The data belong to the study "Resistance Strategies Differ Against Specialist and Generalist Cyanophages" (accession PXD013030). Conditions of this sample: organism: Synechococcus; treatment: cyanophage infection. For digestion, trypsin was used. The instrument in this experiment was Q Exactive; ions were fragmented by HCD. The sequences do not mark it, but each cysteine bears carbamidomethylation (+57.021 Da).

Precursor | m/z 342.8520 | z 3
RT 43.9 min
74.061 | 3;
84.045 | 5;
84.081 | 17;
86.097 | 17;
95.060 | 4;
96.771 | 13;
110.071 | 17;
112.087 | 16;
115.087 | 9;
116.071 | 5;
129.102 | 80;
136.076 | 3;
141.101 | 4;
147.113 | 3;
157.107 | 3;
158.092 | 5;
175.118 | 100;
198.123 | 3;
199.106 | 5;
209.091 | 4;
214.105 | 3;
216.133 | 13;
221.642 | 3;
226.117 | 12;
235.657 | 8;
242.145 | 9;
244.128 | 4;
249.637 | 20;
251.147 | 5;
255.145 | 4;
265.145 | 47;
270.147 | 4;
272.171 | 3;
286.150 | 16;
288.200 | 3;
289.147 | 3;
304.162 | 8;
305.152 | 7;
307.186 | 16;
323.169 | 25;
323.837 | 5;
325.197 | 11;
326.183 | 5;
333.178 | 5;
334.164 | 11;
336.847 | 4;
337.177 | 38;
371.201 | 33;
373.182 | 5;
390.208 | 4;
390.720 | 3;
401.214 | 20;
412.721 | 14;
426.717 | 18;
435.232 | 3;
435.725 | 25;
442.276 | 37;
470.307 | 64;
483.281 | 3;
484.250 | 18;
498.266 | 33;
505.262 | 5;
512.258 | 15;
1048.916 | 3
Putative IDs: {"RESRPPER": 0.99}
Modifications: none; Molecular formula: C41H71N17O14; Monoisotopic mass: 1025.5366 Da; Precursor error: -2.4 ppm; Neutral mass: 1025.534 Da; Residues the ladder does not order: none
Peak identities: 175.118 is y1 | 265.145 is b4++ | 337.177 is precursor-NH3+++ | 371.201 is y6++ | 498.266 is y4 | 435.725 is y7++ | 401.214 is y3 | 249.637 is y4++ | 426.717 is b7++ | 286.150 is b2 | 112.087 is immonium R-NH3 | 512.258 is b4-NH3 | 304.162 is y2 | 373.182 is b3 | 84.045 is immonium E-H2O | 158.092 is y1-NH3 | 336.847 is precursor-H2O+++ | 157.107 is y1-H2O